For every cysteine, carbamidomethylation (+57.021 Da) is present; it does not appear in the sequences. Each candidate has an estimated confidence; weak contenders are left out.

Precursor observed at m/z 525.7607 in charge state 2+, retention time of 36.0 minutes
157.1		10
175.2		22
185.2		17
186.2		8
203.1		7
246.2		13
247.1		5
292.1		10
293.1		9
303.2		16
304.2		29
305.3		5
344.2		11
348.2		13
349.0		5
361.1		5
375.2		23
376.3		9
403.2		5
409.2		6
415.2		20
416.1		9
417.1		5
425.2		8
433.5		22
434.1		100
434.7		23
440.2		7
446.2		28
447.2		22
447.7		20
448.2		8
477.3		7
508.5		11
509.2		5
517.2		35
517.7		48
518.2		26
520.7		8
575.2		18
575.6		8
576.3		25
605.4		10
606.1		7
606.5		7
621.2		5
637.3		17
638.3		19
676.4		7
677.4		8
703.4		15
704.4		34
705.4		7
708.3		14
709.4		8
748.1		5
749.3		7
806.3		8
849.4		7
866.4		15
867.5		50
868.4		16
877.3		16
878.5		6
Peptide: ALYQEAAER
How sure: 99%
Theoretical neutral mass: 1049.5142 Da; Protein: Acyl-CoA oxidase/dehydrogenase middle domain-containing protein (AB1Y20_018283, A0AB34JNF1); Position in protein: 334-342; Protein's organism: Prymnesium parvum; Stretches of unproven order: A1-L2
Identified fragments: 157.1 = a2 or y1-H2O; 175.2 = y1; 185.2 = b2; 304.2 = y2; 348.2 = b3; 375.2 = y3; 434.1 = y7 2+; 446.2 = y4; 517.2 = precursor-H2O 2+; 517.7 = precursor-NH3 2+; 575.2 = y5; 605.4 = b5; 676.4 = b6; 703.4 = y6; 849.4 = y7-NH3; 866.4 = y7

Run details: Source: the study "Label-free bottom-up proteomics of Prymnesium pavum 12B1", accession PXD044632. The biological source of the sample is Prymnesium parvum. Conditions of this sample: strain: 12B1; material: lyophilized cell pellet; extract: tryptic peptides (urea/SDS lysate). The digesting enzyme was trypsin. The instrument was Orbitrap Fusion, and the fragmentation method was CID. Expect fragment mass errors of up to 0.5 m/z.